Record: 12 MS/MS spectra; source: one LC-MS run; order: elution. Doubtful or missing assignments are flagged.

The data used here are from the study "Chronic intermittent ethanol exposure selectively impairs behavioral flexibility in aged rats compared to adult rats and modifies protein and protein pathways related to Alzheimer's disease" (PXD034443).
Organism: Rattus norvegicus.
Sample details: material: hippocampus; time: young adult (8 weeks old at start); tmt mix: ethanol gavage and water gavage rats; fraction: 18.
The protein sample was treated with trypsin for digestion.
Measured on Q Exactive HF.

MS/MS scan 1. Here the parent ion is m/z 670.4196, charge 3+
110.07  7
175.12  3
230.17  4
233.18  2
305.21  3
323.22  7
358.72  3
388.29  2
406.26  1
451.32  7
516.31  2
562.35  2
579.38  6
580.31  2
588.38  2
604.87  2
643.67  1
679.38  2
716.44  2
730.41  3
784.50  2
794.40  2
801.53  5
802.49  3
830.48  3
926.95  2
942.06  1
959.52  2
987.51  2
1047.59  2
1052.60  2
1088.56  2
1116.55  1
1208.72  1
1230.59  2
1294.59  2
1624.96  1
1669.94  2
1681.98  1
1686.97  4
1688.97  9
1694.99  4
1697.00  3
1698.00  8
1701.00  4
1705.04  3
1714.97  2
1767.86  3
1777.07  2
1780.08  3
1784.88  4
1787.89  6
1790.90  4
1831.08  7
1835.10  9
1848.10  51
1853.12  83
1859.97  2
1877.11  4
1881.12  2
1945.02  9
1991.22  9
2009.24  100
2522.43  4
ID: [+304.2071]-TGGAGAGK[+304.2071]PPK[+304.2071]R
Reliability: 90%
Close rivals: none
Marked peaks: 175.12 [y1], 305.21 [intact tag], 406.26 [b1], 604.87 [b8++], 784.50 [y4-NH3], 801.53 [y4], 802.49 [y11++], 1208.72 [b8], 2009.24 [precursor]

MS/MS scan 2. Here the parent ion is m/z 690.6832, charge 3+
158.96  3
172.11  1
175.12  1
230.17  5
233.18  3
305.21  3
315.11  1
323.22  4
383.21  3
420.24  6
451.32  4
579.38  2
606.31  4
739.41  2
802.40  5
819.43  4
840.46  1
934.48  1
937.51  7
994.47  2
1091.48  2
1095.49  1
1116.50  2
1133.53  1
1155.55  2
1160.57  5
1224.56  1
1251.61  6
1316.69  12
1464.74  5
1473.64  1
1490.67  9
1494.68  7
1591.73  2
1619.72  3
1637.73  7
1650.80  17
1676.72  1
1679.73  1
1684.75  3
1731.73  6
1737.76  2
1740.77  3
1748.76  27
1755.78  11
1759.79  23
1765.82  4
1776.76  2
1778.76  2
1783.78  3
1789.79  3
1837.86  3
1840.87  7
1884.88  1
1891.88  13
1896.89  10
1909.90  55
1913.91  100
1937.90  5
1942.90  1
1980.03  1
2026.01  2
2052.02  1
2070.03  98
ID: [+304.2071]-DGEGRPGC[+57.0215]PTC[+57.0215]QK[+304.2071]
Reliability: 90%
Close rivals: none
Marked peaks: 305.21 [intact tag], 420.24 [b1], 451.32 [y1], 579.38 [y2], 606.31 [b3], 739.41 [y3], 802.40 [b5-NH3], 819.43 [b5], 840.46 [y4], 937.51 [y5], 1116.50 [b8-NH3], 1133.53 [b8], 1251.61 [y8], 1464.74 [y10], 1591.73 [a12], 1619.72 [b12], 1650.80 [y12], 2070.03 [precursor]

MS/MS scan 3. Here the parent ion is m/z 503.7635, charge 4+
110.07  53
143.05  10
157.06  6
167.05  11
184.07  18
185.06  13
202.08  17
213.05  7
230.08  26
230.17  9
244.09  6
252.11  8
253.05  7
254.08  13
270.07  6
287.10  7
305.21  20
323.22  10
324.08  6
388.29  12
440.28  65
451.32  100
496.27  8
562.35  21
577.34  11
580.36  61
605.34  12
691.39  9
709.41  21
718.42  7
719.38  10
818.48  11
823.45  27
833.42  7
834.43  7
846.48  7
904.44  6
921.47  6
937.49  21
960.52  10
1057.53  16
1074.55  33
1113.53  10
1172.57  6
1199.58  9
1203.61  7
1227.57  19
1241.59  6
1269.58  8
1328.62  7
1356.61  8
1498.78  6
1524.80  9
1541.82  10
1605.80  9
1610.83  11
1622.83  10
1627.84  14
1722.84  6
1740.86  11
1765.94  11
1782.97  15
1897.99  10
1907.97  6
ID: [+304.2071]-NDGALYHNNEEK[+304.2071]
Reliability: 99%
Close rivals: none
Marked peaks: 110.07 [immonium H], 244.09 [internal DGA], 305.21 [intact tag], 451.32 [y1], 562.35 [y2-H2O], 580.36 [y2], 691.39 [y3-H2O], 823.45 [y4], 921.47 [b6-NH3], 937.49 [y5], 1074.55 [y6], 1172.57 [b8-NH3]

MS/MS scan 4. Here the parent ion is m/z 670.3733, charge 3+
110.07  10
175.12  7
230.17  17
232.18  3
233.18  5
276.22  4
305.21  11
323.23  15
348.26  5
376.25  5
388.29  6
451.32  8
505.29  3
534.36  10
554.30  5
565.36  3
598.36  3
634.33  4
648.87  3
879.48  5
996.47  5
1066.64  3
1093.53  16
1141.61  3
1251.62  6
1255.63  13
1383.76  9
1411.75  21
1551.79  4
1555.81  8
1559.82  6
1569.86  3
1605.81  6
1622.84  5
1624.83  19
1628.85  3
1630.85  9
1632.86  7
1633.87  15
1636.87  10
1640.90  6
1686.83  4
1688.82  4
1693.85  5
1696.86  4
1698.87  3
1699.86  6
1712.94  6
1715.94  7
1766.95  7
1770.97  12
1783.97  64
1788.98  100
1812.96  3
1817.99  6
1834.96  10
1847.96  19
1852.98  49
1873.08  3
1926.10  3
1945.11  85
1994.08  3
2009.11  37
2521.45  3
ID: [+304.2071]-AEEK[+304.2071]TEDM[+15.9949]K[+304.2071]
Reliability: 90%
Close rivals: none
Marked peaks: 305.21 [intact tag], 348.26 [a1], 376.25 [b1], 451.32 [y1], 505.29 [b2], 534.36 [y2-CH4SO], 598.36 [y2], 634.33 [b3], 648.87 [b6++], 879.48 [y5-CH4SO], 1066.64 [b4], 1383.76 [a7], 1411.75 [b7], 1569.86 [y8-CH4SO], 1633.87 [y8], 2009.11 [precursor]

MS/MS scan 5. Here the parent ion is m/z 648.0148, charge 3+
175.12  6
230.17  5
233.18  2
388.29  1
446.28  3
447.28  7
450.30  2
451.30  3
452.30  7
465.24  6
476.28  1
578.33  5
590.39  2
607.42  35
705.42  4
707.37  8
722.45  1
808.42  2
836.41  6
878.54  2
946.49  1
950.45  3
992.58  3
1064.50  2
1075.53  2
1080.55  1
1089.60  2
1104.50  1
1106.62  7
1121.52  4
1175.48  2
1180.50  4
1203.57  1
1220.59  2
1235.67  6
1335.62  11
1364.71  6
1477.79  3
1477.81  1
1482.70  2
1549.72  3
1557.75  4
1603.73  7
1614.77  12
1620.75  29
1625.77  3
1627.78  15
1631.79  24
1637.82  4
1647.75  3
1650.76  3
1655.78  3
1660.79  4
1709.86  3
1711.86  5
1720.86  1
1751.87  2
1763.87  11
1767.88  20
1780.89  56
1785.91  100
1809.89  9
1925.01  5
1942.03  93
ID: [+304.2071]-C[+57.0215]LEENNGVDK[+304.2071]R
Reliability: 60%
Close rivals: [+304.2071]-C[+57.0215]IEENNGVDK[+304.2071]R (confidence 40%)
Marked peaks, taking the likeliest candidate: 175.12 [y1], 465.24 [b1], 578.33 [b2], 590.39 [y2-NH3], 607.42 [y2], 705.42 [y3-NH3], 707.37 [b3], 722.45 [y3], 808.42 [a4], 836.41 [b4], 878.54 [y5], 950.45 [b5], 992.58 [y6], 1064.50 [b6], 1089.60 [y7-NH3], 1104.50 [b7-NH3], 1106.62 [y7], 1121.52 [b7], 1203.57 [b8-NH3], 1220.59 [b8], 1235.67 [y8], 1335.62 [b9], 1364.71 [y9], 1477.79 [y10], 1942.03 [precursor]

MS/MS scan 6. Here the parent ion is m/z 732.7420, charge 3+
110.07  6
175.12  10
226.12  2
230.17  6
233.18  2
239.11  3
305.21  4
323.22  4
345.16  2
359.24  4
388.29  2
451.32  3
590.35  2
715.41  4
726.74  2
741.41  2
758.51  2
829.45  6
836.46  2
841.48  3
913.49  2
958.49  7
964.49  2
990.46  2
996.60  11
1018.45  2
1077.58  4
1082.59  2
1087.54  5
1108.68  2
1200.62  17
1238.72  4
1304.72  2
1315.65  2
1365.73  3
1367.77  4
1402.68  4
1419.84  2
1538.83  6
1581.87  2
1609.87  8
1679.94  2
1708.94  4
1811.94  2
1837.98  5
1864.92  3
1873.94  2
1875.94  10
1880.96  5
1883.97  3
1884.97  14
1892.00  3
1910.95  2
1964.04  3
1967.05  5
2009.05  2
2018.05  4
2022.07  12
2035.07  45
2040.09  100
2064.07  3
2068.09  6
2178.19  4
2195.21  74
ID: [+304.2071]-GK[+304.2071]SDIEENGAVEIAR
Reliability: 99%
Close rivals: none
Marked peaks: 175.12 [y1], 305.21 [intact tag], 359.24 [y3], 715.41 [y7], 726.74 [precursor-H2O+++], 741.41 [b8++], 829.45 [y8], 958.49 [y9], 996.60 [b4], 1087.54 [y10], 1200.62 [y11], 1238.72 [b6], 1315.65 [y12], 1367.77 [b7], 1402.68 [y13], 1538.83 [b9], 1581.87 [a10], 1609.87 [b10], 1708.94 [b11], 1837.98 [b12]

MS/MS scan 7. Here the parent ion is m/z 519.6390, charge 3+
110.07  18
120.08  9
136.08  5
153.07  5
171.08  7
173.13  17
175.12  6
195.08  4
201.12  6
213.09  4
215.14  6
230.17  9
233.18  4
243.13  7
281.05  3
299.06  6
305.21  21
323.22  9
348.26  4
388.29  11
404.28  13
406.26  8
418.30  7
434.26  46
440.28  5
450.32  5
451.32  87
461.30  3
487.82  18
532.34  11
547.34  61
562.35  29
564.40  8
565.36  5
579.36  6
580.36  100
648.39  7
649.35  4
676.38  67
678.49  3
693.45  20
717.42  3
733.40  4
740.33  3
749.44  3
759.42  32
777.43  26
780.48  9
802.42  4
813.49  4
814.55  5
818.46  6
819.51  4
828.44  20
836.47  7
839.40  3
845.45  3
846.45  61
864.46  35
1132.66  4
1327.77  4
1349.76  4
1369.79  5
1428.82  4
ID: [+304.2071]-ELETSLEK[+304.2071]
Reliability: 99%
Close rivals: none
Marked peaks: 173.13 [internal SL-CO], 201.12 [internal SL], 215.14 [internal LE-CO], 243.13 [internal LE], 305.21 [intact tag], 406.26 [a1], 434.26 [b1], 451.32 [y1], 547.34 [b2], 562.35 [y2-H2O], 580.36 [y2], 648.39 [a3], 676.38 [b3], 693.45 [y3], 749.44 [a4], 759.42 [b4-H2O], 777.43 [b4], 780.48 [y4], 836.47 [a5], 846.45 [b5-H2O], 864.46 [b5]

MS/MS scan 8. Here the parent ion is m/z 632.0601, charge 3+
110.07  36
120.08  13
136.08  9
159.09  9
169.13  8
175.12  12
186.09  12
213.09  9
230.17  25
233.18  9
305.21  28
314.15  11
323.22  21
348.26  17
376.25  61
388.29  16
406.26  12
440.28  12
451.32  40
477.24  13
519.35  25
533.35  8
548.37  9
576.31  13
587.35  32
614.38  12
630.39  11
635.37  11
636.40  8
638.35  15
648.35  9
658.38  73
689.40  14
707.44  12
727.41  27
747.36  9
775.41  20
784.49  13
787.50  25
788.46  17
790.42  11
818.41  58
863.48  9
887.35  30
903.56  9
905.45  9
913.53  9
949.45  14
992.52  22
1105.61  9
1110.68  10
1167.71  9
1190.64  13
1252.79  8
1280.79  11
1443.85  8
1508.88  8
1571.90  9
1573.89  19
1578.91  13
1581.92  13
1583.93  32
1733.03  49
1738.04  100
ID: [+304.2071]-K[+304.2071]MIEGLYK[+304.2071]
Reliability: 90%
Close rivals: none
Marked peaks: 136.08 [immonium Y], 305.21 [intact tag], 451.32 [y1], 614.38 [y2], 784.49 [y4], 913.53 [y5], 1110.68 [b4], 1167.71 [b5], 1252.79 [a6], 1280.79 [b6], 1443.85 [b7]

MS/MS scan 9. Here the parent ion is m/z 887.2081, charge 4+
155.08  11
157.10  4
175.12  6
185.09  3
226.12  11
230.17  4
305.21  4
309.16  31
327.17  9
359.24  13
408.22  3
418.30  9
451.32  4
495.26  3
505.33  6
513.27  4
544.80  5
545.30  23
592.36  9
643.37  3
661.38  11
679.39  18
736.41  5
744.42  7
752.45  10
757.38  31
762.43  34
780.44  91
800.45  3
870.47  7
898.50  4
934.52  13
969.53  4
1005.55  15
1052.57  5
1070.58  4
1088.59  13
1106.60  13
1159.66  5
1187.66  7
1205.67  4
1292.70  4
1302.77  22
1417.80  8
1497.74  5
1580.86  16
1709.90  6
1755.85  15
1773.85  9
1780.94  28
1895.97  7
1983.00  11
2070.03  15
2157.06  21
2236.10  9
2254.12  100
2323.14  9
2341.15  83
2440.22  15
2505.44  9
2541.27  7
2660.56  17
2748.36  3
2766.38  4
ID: [+304.2071]-LSSSTPGATVSPSSSDAEYDK[+304.2071]LPDADLAR
Reliability: 99%
Close rivals: none
Marked peaks: 155.08 [internal PG], 157.10 [internal SP-CO], 175.12 [y1], 185.09 [internal SP], 226.12 [internal PGA], 305.21 [intact tag], 327.17 [internal TPGA], 359.24 [y3], 418.30 [b1], 505.33 [b2], 513.27 [internal PGATVS], 545.30 [y5], 592.36 [b3], 643.37 [y9-NH3++], 661.38 [b4-H2O], 679.39 [b4], 752.45 [a5], 757.38 [y7], 762.43 [b5-H2O], 780.44 [b5], 870.47 [y8], 934.52 [b7], 1005.55 [b8], 1088.59 [b9-H2O], 1106.60 [b9], 1187.66 [b10-H2O], 1205.67 [b10], 1292.70 [b11], 1302.77 [y9], 1417.80 [y10], 1580.86 [y11], 1709.90 [y12], 1780.94 [y13], 1895.97 [y14], 1983.00 [y15], 2070.03 [y16], 2157.06 [y17], 2236.10 [y18-H2O], 2254.12 [y18], 2323.14 [y19-H2O], 2341.15 [y19], 2440.22 [y20], 2541.27 [y21], 2748.36 [y24-H2O], 2766.38 [y24]

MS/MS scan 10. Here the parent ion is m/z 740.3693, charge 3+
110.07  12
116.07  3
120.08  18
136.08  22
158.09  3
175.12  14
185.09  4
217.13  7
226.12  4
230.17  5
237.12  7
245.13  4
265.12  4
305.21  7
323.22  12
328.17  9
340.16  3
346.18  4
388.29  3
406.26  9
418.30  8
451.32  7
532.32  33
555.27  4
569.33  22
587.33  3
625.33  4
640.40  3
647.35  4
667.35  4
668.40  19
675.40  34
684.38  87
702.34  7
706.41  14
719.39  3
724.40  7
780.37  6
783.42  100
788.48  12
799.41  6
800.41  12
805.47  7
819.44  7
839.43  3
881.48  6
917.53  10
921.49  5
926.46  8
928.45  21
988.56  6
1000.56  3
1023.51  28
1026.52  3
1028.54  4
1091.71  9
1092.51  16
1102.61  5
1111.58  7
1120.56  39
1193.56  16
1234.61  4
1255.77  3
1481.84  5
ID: [+304.2071]-TYVDPFTYEDPNQAVR
Reliability: 99%
Close rivals: none
Marked peaks: 120.08 [immonium F], 136.08 [immonium Y], 158.09 [y1-NH3], 175.12 [y1], 217.13 [internal PF-CO], 237.12 [internal TY-CO], 245.13 [internal PF], 265.12 [internal TY], 305.21 [intact tag], 328.17 [internal PFT-H2O], 340.16 [internal PNQ], 346.18 [internal PFT], 406.26 [b1], 569.33 [b2], 587.33 [y5], 640.40 [a3], 667.35 [y6-NH3], 668.40 [b3], 684.38 [y6], 783.42 [b4], 799.41 [y7], 928.45 [y8]

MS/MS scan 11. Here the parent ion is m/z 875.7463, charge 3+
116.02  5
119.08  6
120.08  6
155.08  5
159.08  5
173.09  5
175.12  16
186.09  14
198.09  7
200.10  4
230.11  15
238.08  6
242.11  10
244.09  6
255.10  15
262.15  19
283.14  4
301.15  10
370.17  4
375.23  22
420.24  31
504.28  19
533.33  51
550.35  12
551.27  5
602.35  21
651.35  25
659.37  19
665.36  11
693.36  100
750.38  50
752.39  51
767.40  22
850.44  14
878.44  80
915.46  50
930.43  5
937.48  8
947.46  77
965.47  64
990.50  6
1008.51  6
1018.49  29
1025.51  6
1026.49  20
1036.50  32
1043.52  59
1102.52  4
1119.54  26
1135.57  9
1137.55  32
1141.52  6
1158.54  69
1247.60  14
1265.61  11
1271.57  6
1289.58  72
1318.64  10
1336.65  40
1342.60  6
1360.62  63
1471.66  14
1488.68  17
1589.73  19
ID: [+304.2071]-DLC[+57.0215]GQSATQAMDQYTFELSR
Reliability: 99%
Close rivals: none
Marked peaks: 120.08 [immonium F], 155.08 [internal AT-H2O], 159.08 [internal SA], 173.09 [internal AT], 175.12 [y1], 186.09 [internal GQ], 200.10 [internal QA], 230.11 [internal TQ], 244.09 [internal DQ], 262.15 [y2], 283.14 [internal ATQ-H2O], 301.15 [internal ATQ], 375.23 [y3], 420.24 [b1], 504.28 [y4], 533.33 [b2], 651.35 [y5], 665.36 [a3], 693.36 [b3], 750.38 [b4], 752.39 [y6], 850.44 [a5], 878.44 [b5], 915.46 [y7], 937.48 [a6], 947.46 [b6-H2O], 965.47 [b6], 1008.51 [a7], 1018.49 [b7-H2O], 1025.51 [y8-H2O], 1026.49 [y8-NH3], 1036.50 [b7], 1043.52 [y8], 1119.54 [b8-H2O], 1137.55 [b8], 1141.52 [y9-NH3], 1158.54 [y9], 1247.60 [b9-H2O], 1265.61 [b9], 1271.57 [y10-H2O], 1289.58 [y10], 1318.64 [b10-H2O], 1336.65 [b10], 1342.60 [y11-H2O], 1360.62 [y11], 1471.66 [y12-NH3], 1488.68 [y12], 1589.73 [y13]

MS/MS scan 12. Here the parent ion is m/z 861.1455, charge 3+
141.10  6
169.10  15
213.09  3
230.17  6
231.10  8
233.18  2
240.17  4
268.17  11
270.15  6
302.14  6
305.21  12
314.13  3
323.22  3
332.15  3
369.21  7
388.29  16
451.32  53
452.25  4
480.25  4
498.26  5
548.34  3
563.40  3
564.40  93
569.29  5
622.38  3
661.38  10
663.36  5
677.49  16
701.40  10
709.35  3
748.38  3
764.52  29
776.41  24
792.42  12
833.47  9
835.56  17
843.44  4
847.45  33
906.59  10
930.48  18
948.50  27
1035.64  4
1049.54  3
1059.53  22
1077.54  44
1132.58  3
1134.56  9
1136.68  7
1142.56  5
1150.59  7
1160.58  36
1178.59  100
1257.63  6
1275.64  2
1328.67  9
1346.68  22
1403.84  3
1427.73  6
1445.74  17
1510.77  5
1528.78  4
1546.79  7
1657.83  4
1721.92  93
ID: [+42.0106]-ADK[+304.2071]DATETPAVTEAASILK[+304.2071]
Reliability: 99%
Close rivals: none
Marked peaks: 141.10 [internal PA-CO], 169.10 [internal PA], 213.09 [internal TE-H2O], 231.10 [internal TE], 268.17 [internal PAV], 270.15 [internal TPA], 302.14 [internal ATE], 305.21 [intact tag], 314.13 [internal TET-H2O], 332.15 [internal TET], 369.21 [internal TPAV], 451.32 [y1], 498.26 [internal PAVTE], 548.34 [internal DK[+304.2071]], 564.40 [y2], 569.29 [internal PAVTEA], 661.38 [b3], 663.36 [internal DK[+304.2071]D], 677.49 [y3], 764.52 [y4], 776.41 [b4], 835.56 [y5], 847.45 [b5], 906.59 [y6], 930.48 [b6-H2O], 948.50 [b6], 1035.64 [y7], 1049.54 [a7], 1059.53 [b7-H2O], 1077.54 [b7], 1136.68 [y8], 1150.59 [a8], 1160.58 [b8-H2O], 1178.59 [b8], 1257.63 [b9-H2O], 1275.64 [b9], 1328.67 [b10-H2O], 1346.68 [b10], 1403.84 [y11], 1427.73 [b11-H2O], 1445.74 [b11], 1528.78 [b12-H2O], 1546.79 [b12], 1657.83 [b13-H2O]